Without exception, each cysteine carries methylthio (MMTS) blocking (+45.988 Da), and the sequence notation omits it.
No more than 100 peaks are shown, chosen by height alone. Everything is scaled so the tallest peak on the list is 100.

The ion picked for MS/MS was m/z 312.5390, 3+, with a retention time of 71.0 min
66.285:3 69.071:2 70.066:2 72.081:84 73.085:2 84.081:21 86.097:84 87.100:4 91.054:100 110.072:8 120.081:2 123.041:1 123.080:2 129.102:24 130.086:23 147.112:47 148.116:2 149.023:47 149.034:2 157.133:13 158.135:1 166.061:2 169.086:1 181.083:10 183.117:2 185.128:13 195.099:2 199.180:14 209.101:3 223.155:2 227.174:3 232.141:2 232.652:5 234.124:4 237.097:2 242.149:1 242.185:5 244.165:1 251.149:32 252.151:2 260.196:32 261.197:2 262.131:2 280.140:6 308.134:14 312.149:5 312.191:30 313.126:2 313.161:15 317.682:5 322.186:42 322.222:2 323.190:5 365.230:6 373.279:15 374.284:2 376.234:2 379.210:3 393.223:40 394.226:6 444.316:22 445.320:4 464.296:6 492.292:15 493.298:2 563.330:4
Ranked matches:
* LHAAVALIK	0.99
PTMs: none
Calculated mass: 934.5964 Da
Explained intensity: 69%
Protein's organism: Saccharomyces cerevisiae
Measured neutral mass: 934.595 Da
Order taken from the database: L1-H2
Assignments: imm V 72.081, imm V isotope 73.085, imm K-NH3 84.081, imm L/I 86.097, imm L/I isotope 87.100, imm H 110.072, y1-H2O 129.102, y1-NH3 130.086, y1 147.112, y1 isotope 148.116, internal AL-CO 157.133, internal AL-CO isotope 158.135, internal AL 185.128, internal LI-CO 199.180, internal HA 209.101, a2 223.155, internal LI 227.174, internal AAV 242.149, y2-H2O 242.185, b2 251.149, b2 isotope 252.151, y2 260.196, y2 isotope 261.197, internal HAA 280.140, b3 322.186, b3 isotope 323.190, a4 365.230, y3 373.279, y3 isotope 374.284, internal HAAV 379.210, b4 393.223, b4 isotope 394.226, y4 444.316, y4 isotope 445.320, a5 464.296, b5 492.292, b5 isotope 493.298, b6 563.330

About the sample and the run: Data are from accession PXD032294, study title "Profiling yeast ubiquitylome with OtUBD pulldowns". The sample derives from Saccharomyces cerevisiae. Sample conditions: material: whole cell lysate, affinity pulldown eluate; medium: YPD; time: mid-exponential phase. The digest was prepared with trypsin. Mass spectrometer used: Q Exactive.